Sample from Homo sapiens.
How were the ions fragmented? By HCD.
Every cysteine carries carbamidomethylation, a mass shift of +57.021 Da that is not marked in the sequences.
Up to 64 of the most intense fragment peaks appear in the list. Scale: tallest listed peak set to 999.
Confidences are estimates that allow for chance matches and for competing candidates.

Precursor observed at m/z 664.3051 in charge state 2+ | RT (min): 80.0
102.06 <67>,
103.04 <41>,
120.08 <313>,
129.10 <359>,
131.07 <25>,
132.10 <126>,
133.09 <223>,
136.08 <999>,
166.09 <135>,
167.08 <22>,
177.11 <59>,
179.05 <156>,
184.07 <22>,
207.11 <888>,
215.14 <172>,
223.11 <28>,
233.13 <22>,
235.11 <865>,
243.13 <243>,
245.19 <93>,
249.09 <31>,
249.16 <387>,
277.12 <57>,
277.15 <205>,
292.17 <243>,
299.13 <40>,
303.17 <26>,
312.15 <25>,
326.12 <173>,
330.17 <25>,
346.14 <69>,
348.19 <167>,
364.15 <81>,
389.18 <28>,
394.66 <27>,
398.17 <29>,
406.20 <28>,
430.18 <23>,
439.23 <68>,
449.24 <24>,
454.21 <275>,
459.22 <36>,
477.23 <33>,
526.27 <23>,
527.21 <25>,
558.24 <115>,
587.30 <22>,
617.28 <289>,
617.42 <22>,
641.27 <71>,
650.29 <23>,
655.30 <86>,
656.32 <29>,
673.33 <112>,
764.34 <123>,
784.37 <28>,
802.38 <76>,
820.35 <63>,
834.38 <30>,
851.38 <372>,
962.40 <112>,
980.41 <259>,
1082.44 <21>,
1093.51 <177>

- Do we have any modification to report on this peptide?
  No, none to report.

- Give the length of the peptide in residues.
  10 residues long.

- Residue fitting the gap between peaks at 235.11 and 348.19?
  Gap 113.08: leucine or isoleucine (L/I), residue mass 113.08.

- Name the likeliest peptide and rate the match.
  - AYLESFYKFC, high

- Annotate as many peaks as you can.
  102.06 (E immonium), 120.08 (F immonium), 136.08 (Y immonium), 179.05 (y1), 207.11 (a2), 215.14 (internal-LE-CO), 235.11 (b2), 243.13 (internal-LE), 249.16 (internal-YL-CO), 277.15 (internal-YL), 292.17 (internal-YK), 312.15 (internal-LES-H2O), 326.12 (y2), 330.17 (internal-LES), 346.14 (internal-ESF-H2O), 348.19 (b3), 364.15 (internal-ESF), 398.17 (internal-SFY), 406.20 (internal-YLE), 439.23 (internal-FYK), 449.24 (a4), 454.21 (y3), 459.22 (b4-H2O), 477.23 (b4), 526.27 (internal-SFYK), 527.21 (internal-ESFY), 617.28 (y4), 655.30 (precursor-H2O 2+), 764.34 (y5), 851.38 (y6), 962.40 (y7-H2O), 980.41 (y7), 1093.51 (y8)

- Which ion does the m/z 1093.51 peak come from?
  Assignment for m/z 1093.51: y8, i.e. the last 8 residues (LESFYKFC), charge 1+.

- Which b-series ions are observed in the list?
  b2, b3 and b4.

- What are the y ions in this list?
  y1, y2, y3, y4, y5, y6, y7 and y8.

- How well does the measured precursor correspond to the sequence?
  Theoretical m/z = 664.3050, thus error = +0.1 ppm.